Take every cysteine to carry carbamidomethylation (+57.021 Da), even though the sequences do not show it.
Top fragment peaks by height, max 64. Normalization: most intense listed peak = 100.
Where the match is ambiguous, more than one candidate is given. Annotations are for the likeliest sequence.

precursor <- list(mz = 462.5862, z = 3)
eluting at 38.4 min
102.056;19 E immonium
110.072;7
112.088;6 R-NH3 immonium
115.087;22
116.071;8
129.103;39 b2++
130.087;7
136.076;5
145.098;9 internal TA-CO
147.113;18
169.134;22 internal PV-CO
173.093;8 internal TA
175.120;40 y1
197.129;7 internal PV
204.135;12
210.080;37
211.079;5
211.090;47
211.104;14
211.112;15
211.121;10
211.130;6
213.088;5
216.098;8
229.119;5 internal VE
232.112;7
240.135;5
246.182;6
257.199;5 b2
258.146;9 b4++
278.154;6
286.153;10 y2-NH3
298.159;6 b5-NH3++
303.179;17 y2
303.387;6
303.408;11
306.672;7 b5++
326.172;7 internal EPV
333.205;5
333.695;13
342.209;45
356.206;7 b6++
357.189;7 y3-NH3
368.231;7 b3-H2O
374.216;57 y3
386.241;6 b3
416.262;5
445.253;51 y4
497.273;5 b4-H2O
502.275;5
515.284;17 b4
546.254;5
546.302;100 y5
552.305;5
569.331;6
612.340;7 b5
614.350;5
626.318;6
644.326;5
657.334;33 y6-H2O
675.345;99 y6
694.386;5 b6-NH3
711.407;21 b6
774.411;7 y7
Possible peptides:
1. KKEEPVETAAQR (near certain)
PTMs: none | Formula: C58H100N18O21 | Calculated mass: 1384.7310 Da | Precursor error: +4.1 ppm | Intensity explained: 64% | Bonds covered: 10 of 11 | From protein: Small ribosomal subunit protein mS31 (mRpS31, Q95S88) | Precursor neutral mass: 1384.737 Da

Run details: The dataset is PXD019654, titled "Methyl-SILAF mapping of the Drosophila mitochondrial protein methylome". The sample is from Drosophila melanogaster. Proteins were subjected to digestion with trypsin. Fragmentation: HCD.